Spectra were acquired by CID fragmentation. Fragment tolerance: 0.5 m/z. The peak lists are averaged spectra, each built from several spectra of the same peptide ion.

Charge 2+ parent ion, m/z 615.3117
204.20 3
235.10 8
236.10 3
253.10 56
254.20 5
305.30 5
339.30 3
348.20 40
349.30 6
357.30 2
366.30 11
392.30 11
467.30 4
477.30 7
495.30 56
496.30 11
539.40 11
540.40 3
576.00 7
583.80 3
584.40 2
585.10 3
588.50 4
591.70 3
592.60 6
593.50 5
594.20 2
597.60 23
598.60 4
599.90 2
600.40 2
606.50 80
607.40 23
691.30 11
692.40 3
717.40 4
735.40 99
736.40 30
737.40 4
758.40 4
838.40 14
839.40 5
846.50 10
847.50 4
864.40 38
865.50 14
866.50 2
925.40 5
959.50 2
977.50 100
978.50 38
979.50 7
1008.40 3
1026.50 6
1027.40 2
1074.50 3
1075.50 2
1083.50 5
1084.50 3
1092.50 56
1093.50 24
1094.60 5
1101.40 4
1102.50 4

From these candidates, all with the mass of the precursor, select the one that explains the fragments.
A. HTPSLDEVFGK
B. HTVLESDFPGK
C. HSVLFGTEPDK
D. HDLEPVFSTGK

The answer is HDLEPVFSTGK, option D. Counting the matched b and y ions gives 5 for A, 5 for B, 3 for C and 17 for D.

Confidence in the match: almost certain
Fragment assignments:
204.20	y2
235.10	b2-H2O
253.10	b2
305.30	y3
348.20	b3-H2O
366.30	b3
392.30	y4
467.30	a4
477.30	b4-H2O
495.30	b4
496.30	b4 M+1
539.40	y5
540.40	y5 M+1
606.50	precursor-H2O++
691.30	b6
692.40	b6 M+1
717.40	y7-H2O
735.40	y7
736.40	y7 M+1
838.40	b7
839.40	b7 M+1
846.50	y8-H2O
864.40	y8
865.50	y8 M+1
925.40	b8
959.50	y9-H2O
977.50	y9
978.50	y9 M+1
1008.40	b9-H2O
1026.50	b9
1027.40	b9 M+1
1074.50	y10-H2O
1083.50	b10
1084.50	b10 M+1
1092.50	y10
1093.50	y10 M+1